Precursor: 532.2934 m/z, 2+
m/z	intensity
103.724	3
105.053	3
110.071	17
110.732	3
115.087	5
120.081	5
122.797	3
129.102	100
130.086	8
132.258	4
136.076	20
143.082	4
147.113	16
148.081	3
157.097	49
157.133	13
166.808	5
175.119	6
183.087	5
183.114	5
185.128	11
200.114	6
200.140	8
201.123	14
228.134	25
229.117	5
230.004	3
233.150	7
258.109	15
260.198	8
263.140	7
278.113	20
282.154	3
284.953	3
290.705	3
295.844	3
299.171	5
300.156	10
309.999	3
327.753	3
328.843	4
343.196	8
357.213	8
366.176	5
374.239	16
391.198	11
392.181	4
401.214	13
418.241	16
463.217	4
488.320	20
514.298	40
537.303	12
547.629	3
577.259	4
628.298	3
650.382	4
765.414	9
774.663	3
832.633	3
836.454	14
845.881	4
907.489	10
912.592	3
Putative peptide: [+43.0058]-LAADLYNIK
Conf.: confident, 99%
Mods: carbamylation on the N-terminus; Chemical formula: C48H78N12O15; Cleavages seen: 8 of 8; Neutral mass: 1062.572 Da
Fragment ions: 115.087 -> int. AA-CO | 129.102 -> a1 | 130.086 -> y1-NH3 | 136.076 -> imm Y | 143.082 -> int. AA | 147.113 -> y1 | 157.097 -> b1 | 200.140 -> a2 | 201.123 -> int. DL-CO | 228.134 -> b2 | 229.117 -> int. DL | 258.109 -> int. AAD | 260.198 -> y2 | 278.113 -> int. YN | 299.171 -> b3 | 300.156 -> int. ADL | 357.213 -> y3-NH3 | 374.239 -> y3 | 391.198 -> int. LYN | 392.181 -> int. DLY | 463.217 -> int. ADLY | 537.303 -> y4 | 650.382 -> y5 | 765.414 -> y6 | 836.454 -> y7 | 907.489 -> y8

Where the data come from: organism=Homo sapiens. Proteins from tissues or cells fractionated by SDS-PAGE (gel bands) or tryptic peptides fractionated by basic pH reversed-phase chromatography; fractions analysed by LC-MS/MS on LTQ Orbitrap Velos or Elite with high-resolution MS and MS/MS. The sample: clinical group: histologically normal; time: adult; material: monocytes; extract: basic reversed-phase peptide fractionation; method: basic reversed-phase fractionation, LTQ Orbitrap Velos; fraction: 12. Proteins were cut into peptides with trypsin. Fragmented by HCD.